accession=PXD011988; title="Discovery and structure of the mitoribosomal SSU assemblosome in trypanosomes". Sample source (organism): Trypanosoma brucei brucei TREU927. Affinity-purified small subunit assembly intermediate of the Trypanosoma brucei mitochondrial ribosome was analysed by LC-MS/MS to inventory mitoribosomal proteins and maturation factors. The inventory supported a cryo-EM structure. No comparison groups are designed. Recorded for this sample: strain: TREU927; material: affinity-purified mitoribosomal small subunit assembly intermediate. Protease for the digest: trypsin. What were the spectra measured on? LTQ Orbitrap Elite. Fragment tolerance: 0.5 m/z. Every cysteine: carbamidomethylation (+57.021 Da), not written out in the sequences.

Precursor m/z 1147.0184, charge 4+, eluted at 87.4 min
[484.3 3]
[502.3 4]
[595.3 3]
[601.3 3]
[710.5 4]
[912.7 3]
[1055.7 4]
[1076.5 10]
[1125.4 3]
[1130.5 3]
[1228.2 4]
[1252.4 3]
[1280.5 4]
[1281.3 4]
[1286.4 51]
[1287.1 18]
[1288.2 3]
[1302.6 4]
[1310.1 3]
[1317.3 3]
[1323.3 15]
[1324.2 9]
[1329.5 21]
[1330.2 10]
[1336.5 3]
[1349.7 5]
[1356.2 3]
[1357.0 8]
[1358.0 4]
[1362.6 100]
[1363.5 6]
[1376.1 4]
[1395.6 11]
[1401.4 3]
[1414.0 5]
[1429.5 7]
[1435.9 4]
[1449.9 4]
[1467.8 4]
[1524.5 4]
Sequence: VSDTVVEPYNTTLSVHQLVENSDESMCIDNEALYDICFR plus a sodium ion in place of a proton (+21.982 Da), site not determined
Posterior probability: 0.40
Alternatives: another sequence or form (0.60)
Precursor neutral mass: 4584.044 Da
Peak labels: 484.3 = b5-H2O+ | 502.3 = b5+ | 595.3 = y4+ | 601.3 = b6+ | 1076.5 = a10+ | 1130.5 = y18++ | 1286.4 = y32+++ | 1323.3 = y33-H2O+++ or y33-NH3+++ | 1329.5 = b24++